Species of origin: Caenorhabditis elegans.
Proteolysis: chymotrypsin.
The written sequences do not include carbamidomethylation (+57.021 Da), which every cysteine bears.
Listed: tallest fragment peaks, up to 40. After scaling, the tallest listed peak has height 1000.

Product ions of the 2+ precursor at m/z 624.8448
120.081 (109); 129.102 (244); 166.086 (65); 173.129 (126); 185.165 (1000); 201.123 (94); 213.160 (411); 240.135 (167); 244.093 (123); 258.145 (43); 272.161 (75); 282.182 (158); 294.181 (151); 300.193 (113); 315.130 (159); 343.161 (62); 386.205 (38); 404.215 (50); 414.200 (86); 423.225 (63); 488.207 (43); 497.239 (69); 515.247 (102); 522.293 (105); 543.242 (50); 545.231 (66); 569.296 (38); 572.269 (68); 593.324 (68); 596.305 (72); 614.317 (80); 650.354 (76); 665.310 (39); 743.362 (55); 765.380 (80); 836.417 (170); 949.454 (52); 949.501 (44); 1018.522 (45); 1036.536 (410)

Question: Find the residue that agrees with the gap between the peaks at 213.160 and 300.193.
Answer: The peaks are 87.033 apart, matching serine (S) with residue mass 87.032.

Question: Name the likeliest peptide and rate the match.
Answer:
* IVSLADQVEKF - 0.99

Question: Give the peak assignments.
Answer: 120.081 F immonium | 166.086 y1 | 173.129 int SL-CO | 185.165 a2 | 201.123 int SL | 213.160 b2 | 240.135 int EK-H2O | 244.093 int DQ | 258.145 int EK | 272.161 int SLA | 282.182 b3-H2O | 294.181 y2 | 300.193 b3 | 315.130 int ADQ | 343.161 int DQV | 414.200 int ADQV | 423.225 y3 | 522.293 y4 | 650.354 y5 | 765.380 y6 | 836.417 y7 | 949.501 y8 | 1018.522 y9-H2O | 1036.536 y9

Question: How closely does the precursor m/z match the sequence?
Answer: The theoretical value, m/z 624.8454, yields a relative error of -0.9 ppm.

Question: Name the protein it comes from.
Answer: Protein disulfide-isomerase 1 (pdi-1, Q17967), residues 317 to 327.

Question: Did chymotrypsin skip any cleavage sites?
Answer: Cleavage was missed after L4, for a total of 1.